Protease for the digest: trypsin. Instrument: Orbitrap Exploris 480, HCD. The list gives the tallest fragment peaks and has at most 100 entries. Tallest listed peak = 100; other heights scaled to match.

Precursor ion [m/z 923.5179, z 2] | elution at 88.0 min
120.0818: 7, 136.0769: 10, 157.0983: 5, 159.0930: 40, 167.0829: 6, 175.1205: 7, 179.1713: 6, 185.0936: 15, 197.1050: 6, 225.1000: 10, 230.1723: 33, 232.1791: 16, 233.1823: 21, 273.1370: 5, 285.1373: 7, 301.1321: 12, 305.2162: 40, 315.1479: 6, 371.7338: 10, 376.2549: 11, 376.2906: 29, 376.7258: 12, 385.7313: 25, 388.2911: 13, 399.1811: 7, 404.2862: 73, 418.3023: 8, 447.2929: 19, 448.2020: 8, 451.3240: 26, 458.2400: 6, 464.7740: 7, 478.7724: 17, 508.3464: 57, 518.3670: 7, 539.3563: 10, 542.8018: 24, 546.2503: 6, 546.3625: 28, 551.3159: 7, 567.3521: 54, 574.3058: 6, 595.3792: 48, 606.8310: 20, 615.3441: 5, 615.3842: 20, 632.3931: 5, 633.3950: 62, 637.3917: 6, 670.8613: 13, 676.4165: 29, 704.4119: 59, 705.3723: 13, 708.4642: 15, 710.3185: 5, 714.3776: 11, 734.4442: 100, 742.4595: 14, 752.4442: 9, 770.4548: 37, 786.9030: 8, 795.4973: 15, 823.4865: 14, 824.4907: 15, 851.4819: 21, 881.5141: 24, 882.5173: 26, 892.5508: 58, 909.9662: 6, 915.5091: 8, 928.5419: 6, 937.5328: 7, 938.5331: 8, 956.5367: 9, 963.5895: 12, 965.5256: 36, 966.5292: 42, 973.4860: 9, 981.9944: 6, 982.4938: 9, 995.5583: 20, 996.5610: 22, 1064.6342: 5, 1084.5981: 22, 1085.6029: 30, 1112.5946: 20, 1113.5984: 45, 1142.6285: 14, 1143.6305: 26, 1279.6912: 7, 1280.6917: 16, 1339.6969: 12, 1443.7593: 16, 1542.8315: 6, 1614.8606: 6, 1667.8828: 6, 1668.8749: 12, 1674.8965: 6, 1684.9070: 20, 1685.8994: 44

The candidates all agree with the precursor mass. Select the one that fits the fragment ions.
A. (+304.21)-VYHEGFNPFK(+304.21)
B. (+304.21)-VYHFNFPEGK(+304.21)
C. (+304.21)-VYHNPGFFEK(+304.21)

(B)
Per candidate, the matched b and y ions number 8 for A, 14 for B and 7 for C.

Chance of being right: 99%
Peak identities: [(734.4442, "y4"), (404.2862, "b1"), (704.4119, "b3"), (508.3464, "y2"), (567.3521, "b2"), (966.5292, "b5 iso1"), (305.2162, "cleaved tag"), (965.5256, "b5"), (376.2906, "a1"), (676.4165, "a3"), (451.3240, "y1"), (882.5173, "y5 iso1"), (881.5141, "y5"), (996.5610, "y6 iso1"), (1084.5981, "a6"), (851.4819, "b4"), (995.5583, "y6"), (1112.5946, "b6"), (824.4907, "a4 iso1"), (1142.6285, "y7"), (823.4865, "a4"), (539.3563, "a2"), (136.0769, "imm Y"), (938.5331, "a5 iso1"), (448.2020, "int(YHF)"), (937.5328, "a5"), (1279.6912, "y8"), (120.0818, "imm F"), (399.1811, "int(HFN)"), (637.3917, "y3"), (546.2503, "int(HFNF)")]